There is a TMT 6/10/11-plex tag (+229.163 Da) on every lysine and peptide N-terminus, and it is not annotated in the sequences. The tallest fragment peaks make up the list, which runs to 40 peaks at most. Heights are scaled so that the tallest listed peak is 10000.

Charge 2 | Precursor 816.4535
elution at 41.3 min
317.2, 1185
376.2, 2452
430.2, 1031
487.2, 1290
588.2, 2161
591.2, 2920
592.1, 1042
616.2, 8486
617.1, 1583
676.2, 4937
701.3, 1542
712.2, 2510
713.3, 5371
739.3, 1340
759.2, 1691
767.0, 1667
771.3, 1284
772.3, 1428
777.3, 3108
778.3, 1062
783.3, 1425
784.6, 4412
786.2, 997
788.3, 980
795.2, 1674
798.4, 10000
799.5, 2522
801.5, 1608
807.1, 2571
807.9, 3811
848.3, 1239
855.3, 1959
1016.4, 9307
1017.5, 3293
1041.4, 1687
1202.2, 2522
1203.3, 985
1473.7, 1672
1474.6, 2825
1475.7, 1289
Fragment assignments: 376.2 y1 +K | 591.2 y4 +GSA | 777.3 y6 +GE | 848.3 y7 +A | 1016.4 y9 +PA | 317.2 b1 +S | 430.2 b2 +L | 487.2 b3 +G | 616.2 b4 +E | 713.3 b5 +P | 855.3 b7 +AA | 1041.4 b9 +GE | 759.2 y6-H2O | 588.2 a4 | 592.1 y4 iso1 | 617.1 b4 iso1 | 778.3 y6 iso1 | 1017.5 y9 iso1
ID: SLGEPAAGEGSAK
Reliability: 0.99
Modifications: only the fixed ones | Monoisotopic mass: 1630.8932 Da | Matched intensity: 49% | Bonds covered: 9 of 12 | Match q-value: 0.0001 | Protein: Ribonuclease P protein subunit p25 (RPP25, Q9BUL9) | Protein positions: 172-184 | Precursor neutral mass: 1630.892 Da | Stretches of unproven order: G8-E9, G10-A12

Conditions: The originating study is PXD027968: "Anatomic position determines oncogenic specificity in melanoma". Organism of origin: Homo sapiens. Peptides were produced with trypsin as the protease. The mass spectrometer used was Orbitrap Fusion Lumos, with CID as the fragmentation method. Fragment masses are of low resolution, good to about 0.5 m/z.